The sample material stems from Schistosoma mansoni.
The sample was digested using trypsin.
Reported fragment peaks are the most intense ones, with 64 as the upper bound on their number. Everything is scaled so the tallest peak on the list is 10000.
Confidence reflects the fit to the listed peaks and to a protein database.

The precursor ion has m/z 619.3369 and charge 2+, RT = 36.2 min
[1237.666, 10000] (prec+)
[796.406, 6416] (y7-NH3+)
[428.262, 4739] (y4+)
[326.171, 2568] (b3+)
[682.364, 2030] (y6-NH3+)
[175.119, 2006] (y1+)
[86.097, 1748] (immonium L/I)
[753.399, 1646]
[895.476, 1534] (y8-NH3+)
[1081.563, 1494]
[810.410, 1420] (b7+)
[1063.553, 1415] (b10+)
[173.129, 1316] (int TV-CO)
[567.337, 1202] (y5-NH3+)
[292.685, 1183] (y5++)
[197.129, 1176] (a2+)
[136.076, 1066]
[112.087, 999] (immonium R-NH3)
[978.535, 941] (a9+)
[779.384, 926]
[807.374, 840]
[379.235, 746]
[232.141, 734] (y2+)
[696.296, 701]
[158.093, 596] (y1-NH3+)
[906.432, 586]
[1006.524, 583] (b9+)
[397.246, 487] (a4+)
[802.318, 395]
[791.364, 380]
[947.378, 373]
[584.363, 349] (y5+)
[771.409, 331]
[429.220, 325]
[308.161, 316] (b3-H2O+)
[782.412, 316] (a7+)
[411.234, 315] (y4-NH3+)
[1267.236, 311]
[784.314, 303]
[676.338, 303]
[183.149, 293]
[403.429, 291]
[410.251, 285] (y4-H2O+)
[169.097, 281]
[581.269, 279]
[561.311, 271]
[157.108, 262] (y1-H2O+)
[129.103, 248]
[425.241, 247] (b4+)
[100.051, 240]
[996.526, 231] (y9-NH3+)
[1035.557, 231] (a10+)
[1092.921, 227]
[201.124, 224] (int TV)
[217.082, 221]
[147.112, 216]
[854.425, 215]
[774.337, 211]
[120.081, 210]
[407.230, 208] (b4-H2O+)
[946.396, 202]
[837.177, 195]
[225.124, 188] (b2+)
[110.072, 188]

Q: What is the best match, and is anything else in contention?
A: [-17.0265]-QITVNDRPVGR (0.99)

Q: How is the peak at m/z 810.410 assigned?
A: Ion b7+ is the peak at m/z 810.410: the first 7 residues (QITVNDR), charge 1+.

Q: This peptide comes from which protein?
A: Thioredoxin peroxidase (G4VHU6), residues 136 to 146; the same sequence is also encoded elsewhere (other genes: 1).

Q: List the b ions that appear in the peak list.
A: b2, b3, b4, b7, b9 and b10.